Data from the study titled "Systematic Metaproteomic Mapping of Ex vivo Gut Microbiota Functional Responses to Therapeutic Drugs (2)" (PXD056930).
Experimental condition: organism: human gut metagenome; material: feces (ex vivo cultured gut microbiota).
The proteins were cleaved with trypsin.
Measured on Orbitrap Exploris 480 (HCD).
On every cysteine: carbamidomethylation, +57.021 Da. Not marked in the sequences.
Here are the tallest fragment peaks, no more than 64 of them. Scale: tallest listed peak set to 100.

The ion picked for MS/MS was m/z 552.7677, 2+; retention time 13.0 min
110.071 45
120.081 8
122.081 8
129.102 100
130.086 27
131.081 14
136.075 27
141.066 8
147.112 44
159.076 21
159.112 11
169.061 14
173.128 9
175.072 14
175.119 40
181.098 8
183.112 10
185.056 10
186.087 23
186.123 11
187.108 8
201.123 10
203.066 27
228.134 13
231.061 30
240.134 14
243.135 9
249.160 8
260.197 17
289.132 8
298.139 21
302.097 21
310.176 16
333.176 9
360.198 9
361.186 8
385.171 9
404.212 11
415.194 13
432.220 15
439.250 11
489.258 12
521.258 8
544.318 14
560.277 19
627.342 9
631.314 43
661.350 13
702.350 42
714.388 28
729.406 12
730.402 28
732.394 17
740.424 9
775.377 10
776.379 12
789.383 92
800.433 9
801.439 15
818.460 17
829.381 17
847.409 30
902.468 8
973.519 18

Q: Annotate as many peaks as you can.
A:
175.072  a2
175.119  y1
185.056  b2-H2O
203.066  b2
298.139  b3-H2O
361.186  y3
385.171  b4-H2O
415.194  y4-NH3
432.220  y4
560.277  y5
631.314  y6
702.350  y7
789.383  y8
902.468  y9

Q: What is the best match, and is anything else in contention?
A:
#1 DSLSAAQAGER: near certain
Probable co-eluting peptide: DDAAGQAIANR (2+), giving b2 231.061, b3 302.097, y3 360.198, y5 544.318, y8 800.433